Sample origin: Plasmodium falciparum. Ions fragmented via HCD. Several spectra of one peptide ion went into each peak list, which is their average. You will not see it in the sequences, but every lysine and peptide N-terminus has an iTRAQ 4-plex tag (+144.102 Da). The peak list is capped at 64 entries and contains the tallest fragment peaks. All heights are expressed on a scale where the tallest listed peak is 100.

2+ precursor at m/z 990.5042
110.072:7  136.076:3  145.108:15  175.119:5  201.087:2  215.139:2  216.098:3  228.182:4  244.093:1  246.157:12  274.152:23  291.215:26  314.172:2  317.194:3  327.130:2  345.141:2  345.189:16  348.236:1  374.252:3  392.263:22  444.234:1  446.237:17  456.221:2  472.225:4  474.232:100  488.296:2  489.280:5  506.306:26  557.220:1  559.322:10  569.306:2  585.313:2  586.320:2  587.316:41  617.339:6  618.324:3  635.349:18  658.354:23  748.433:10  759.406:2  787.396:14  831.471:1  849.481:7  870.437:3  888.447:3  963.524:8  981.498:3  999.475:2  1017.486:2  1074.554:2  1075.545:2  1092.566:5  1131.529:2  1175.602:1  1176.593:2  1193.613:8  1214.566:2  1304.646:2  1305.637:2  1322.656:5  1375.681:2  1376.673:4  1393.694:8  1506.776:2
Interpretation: EAEIAETENTLENTK
How sure: very strong
PTMs: only the fixed ones
Calculated mass: 1978.9939 Da
Explained intensity: 94%
Backbone bonds with an ion: 14 of 14
Protein's organism: Plasmodium falciparum
Interpreted peaks: y1 = 291.22 | y2 = 392.26 | y3 = 506.31 | y4 = 635.35 | y5 = 748.43 | y6 = 849.48 | y7 = 963.52 | y8 = 1092.57 | y9 = 1193.61 | y10 = 1322.66 | y11 = 1393.69 | y12 = 1506.78 | b1 = 274.15 | b2 = 345.19 | b3 = 474.23 | b4 = 587.32 | b5 = 658.35 | b6 = 787.40 | b7 = 888.45 | b8 = 1017.49 | b9 = 1131.53 | y2-H2O = 374.25 | y3-H2O = 488.30 | y3-NH3 = 489.28 | y4-H2O = 617.34 | y4-NH3 = 618.32 | y6-H2O = 831.47 | y8-H2O = 1074.55 | y8-NH3 = 1075.55 | y9-H2O = 1175.60 | y9-NH3 = 1176.59 | y10-H2O = 1304.65 | y10-NH3 = 1305.64 | y11-H2O = 1375.68 | y11-NH3 = 1376.67 | b3-H2O = 456.22 | b4-H2O = 569.31 | b7-H2O = 870.44 | b8-H2O = 999.48 | b10-H2O = 1214.57 | a1 = 246.16 | a2 = 317.19 | a3 = 446.24 | a4 = 559.32 | a6 = 759.41 | precursor-H2O++ = 981.50 | internal AE = 201.09 | internal TL = 215.14 | internal NT = 216.10 | internal EN = 244.09 | internal AEI = 314.17 | internal TEN-H2O = 327.13 | internal TEN = 345.14 | whole tag = 145.11